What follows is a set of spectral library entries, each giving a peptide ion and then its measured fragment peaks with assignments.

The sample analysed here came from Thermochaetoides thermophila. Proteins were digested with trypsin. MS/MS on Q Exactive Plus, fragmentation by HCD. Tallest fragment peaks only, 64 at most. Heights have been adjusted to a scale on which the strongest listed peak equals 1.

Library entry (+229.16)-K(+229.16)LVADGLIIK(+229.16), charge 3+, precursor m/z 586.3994
173.469(0.128), 199.180(0.035), 230.170(0.176) "intact tag", 280.220(0.054), 294.217(0.075) "b(1) 2+"
334.242(0.030), 336.761(0.082), 350.759(0.239) "b(2) 2+", 376.275(0.483) "y(1)", 386.296(0.160)
399.791(0.037), 400.293(0.345) "b(3) 2+", 421.813(0.027), 435.811(0.152) "b(4) 2+", 444.817(0.030)
447.312(0.103), 457.332(0.032), 489.359(0.618) "y(2)", 492.824(0.057), 493.325(1.000) "b(5) 2+"
521.336(0.036), 521.836(0.470) "b(6) 2+", 560.397(0.027), 564.380(0.270), 577.874(0.066)
578.378(0.745) "b(7) 2+", 580.396(0.151) "parent-H2O 3+", 602.443(0.424) "y(3)", 634.415(0.036), 634.920(0.449) "b(8) 2+"
691.460(0.084) "b(9) 2+", 700.514(0.027) "b(2)", 708.857(0.038), 709.360(0.042), 715.530(0.070) "y(4)"
764.514(0.054), 765.018(0.077), 772.548(0.536) "y(5)", 784.406(0.039), 792.529(0.031)
793.028(0.049), 799.583(0.037) "b(3)", 800.030(0.048), 800.533(0.369), 801.034(0.557)
801.537(0.851), 828.519(0.031), 830.525(0.049), 831.528(0.051), 870.617(0.032) "b(4)"
887.575(0.168) "y(6)", 890.932(0.031), 912.464(0.032), 958.612(0.262) "y(7)", 985.642(0.070) "b(5)"
1042.667(0.083) "b(6)", 1057.680(0.060) "y(8)", 1127.757(0.038) "a(7)", 1155.750(0.146) "b(7)", 1170.763(0.039) "y(9)"
1268.835(0.066) "b(8)", 1442.932(0.029), 1446.945(0.040), 1448.952(0.030)
Posterior probability: 99%

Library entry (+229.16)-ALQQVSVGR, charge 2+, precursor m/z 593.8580
158.092(0.090) "y(1)-NH3", 173.128(0.058), 173.470(0.058), 175.119(0.315) "y(1)", 215.113(0.178) "y(2)-NH3"
230.170(0.543) "intact tag", 232.140(0.089) "y(2)", 248.180(0.075), 273.212(0.160) "a(1)", 286.146(0.160)
301.206(0.345) "b(1)", 314.182(0.079) "y(3)-NH3", 335.707(0.097), 338.209(0.071), 355.068(0.066)
367.228(0.158), 370.209(0.218) "internal LQQ", 376.275(0.281), 384.206(0.103), 385.240(0.056)
386.295(0.075) "a(2)", 409.720(0.215), 414.290(0.258) "b(2)", 418.241(0.094) "y(4)", 419.752(0.082)
428.758(0.072), 441.720(0.708), 477.322(0.765), 507.286(0.066), 514.264(0.074)
517.309(0.106) "y(5)", 541.750(0.057), 542.252(0.076), 542.349(0.357) "b(3)", 571.283(0.181)
572.846(0.060), 576.391(0.324), 578.558(0.081), 583.270(0.063), 584.853(0.241) "parent-H2O 2+"
585.348(0.303) "parent-NH3 2+", 645.367(0.161) "y(6)", 670.408(0.546) "b(4)", 677.439(0.228), 728.451(0.070)
760.438(0.058), 764.470(0.236), 769.476(0.295) "b(5)", 773.425(0.291) "y(7)", 818.435(0.097)
838.498(0.160) "b(6)-H2O", 856.508(0.341) "b(6)", 882.433(0.134), 886.509(0.463) "y(8)", 937.567(0.089) "b(7)-H2O"
955.577(0.124) "b(7)", 957.546(0.300), 1011.552(0.071), 1012.593(0.162) "b(8)", 1014.574(0.073)
1028.584(0.269), 1029.583(0.938), 1031.593(0.895), 1032.592(1.000)
Posterior probability: 99%

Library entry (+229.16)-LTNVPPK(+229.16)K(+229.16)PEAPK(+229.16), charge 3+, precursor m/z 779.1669
110.071(0.088), 173.466(0.260), 175.118(0.255), 230.170(0.497) "intact tag", 248.180(1.000)
304.160(0.182), 343.253(0.113) "b(1)", 400.275(0.165), 473.327(0.152) "y(2)", 537.334(0.173)
544.365(0.085) "y(3)", 558.343(0.229) "b(3)", 560.363(0.105), 591.271(0.080), 629.417(0.124) "a(4)"
646.009(0.104), 657.412(0.362) "b(4)", 685.418(0.068), 708.027(0.068), 724.822(0.079)
725.325(0.082), 751.431(0.269), 758.134(0.095), 758.388(0.125), 758.634(0.119)
761.374(0.160), 762.983(0.074), 770.461(0.302) "y(5)", 773.161(0.070) "parent-H2O 3+", 773.494(0.147) "parent-NH3 3+"
775.396(0.083), 783.155(0.082), 783.519(0.307) "b(8) 2+", 785.393(0.147), 785.642(0.189)
785.890(0.201), 791.516(0.072) "y(8) 2+", 797.407(0.068), 814.394(0.085), 839.541(0.092)
840.043(0.769) "y(9) 2+", 860.442(0.126), 884.447(0.084), 884.953(0.100), 889.576(0.070) "y(10) 2+"
896.564(0.082) "b(10) 2+", 911.200(0.123), 911.451(0.153), 911.705(0.209), 929.461(0.068)
932.083(0.098) "b(11) 2+", 933.713(0.114), 933.962(0.224), 934.215(0.333), 965.952(0.070)
977.484(0.152), 989.484(0.073), 997.120(0.143) "y(12) 2+", 1047.519(0.074), 1053.667(0.117)
1082.176(0.079), 1089.178(0.086), 1089.682(0.434), 1152.548(0.071)
Posterior probability: 99%